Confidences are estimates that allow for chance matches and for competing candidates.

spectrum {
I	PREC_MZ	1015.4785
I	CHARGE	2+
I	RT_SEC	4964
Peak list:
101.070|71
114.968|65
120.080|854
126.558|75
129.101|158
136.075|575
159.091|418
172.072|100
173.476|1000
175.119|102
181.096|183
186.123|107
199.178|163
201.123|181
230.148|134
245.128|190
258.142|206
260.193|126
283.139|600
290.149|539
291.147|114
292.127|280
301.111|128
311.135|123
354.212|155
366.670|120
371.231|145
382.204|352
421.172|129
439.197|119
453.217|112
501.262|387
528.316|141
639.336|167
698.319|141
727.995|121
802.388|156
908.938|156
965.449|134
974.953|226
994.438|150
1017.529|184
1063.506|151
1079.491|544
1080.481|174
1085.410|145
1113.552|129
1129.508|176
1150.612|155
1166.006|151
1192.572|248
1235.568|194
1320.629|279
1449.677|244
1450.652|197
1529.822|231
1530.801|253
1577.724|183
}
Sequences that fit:
#1 AAFYQEQINYYDTYIK, probability 99%
Modifications: none | Elemental formula: C96H132N20O29 | Precursor error: -2.2 ppm | Explained intensity: 33% | Bond coverage: 10 of 15 | Neutral mass: 2028.942 Da
Peak annotations:
120.080: F immonium
136.075: Y immonium
1079.491: y8
290.149: b3
1320.629: y10
1192.572: y9
1449.677: y11
1577.724: y12
639.336: y5
129.101: y1-18
802.388: y6
965.449: y7
260.193: y2
101.070: Q immonium

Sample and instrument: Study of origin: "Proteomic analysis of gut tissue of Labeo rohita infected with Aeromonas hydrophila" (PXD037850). Taxon: Labeo rohita. Sample details: material: intestine tissue; treatment: vehicle (PBS injection); time: 48 hours post infection. Proteolysis: trypsin. Instrument = Orbitrap Fusion; fragmentation = HCD.